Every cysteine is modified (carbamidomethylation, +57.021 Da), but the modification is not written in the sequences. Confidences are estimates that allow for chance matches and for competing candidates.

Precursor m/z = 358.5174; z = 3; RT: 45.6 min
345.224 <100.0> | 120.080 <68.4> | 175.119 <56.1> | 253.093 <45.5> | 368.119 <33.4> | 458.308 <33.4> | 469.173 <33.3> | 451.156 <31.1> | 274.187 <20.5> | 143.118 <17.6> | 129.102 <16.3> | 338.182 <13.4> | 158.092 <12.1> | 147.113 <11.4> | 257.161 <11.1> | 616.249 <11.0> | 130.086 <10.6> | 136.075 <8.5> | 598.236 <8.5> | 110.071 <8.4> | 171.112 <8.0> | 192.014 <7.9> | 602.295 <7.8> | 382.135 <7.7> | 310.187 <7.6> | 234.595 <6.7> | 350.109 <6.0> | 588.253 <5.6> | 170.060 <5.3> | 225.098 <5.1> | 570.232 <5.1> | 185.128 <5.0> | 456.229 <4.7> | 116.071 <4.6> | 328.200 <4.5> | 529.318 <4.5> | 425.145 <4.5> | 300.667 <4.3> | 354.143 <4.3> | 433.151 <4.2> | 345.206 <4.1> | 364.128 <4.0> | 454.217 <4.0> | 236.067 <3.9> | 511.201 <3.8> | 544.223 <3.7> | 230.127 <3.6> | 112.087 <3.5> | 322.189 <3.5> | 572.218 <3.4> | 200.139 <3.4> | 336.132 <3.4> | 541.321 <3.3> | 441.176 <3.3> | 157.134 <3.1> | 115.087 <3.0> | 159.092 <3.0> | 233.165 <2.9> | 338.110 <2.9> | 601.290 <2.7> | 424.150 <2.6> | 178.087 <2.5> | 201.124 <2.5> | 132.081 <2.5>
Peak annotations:
110.071 → imm(H)
112.087 → imm(R-NH3)
120.080 → imm(F)
143.118 → int(AV-CO)
157.134 → int(LA-CO)
158.092 → y1-NH3
171.112 → int(AV)
175.119 → y1
185.128 → int(LA)
225.098 → a2
253.093 → b2
257.161 → y2-NH3
274.187 → y2
328.200 → y3-NH3
336.132 → int(HDT-H2O)
345.206 → y6-NH3++
345.224 → y3
350.109 → b3-H2O
354.143 → int(HDT)
368.119 → b3
451.156 → b4-H2O
458.308 → y4
Peptide call: DHDTFLAVR (confidence 90%)
Modified residues: none | Chemical formula: C47H72N14O15 | Calculated monoisotopic mass: 1072.5302 Da | Measured neutral mass: 1072.530 Da | Stretches of unproven order: D1-H2, T4-F5

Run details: The sample was obtained from Homo sapiens. Sample conditions: clinical group: histologically normal; time: adult; material: pancreas; extract: SDS-PAGE gel protein fractionation; method: gel fractionation, LTQ Orbitrap Elite; fraction: 17. The enzyme used for digestion was trypsin. Fragmentation | HCD.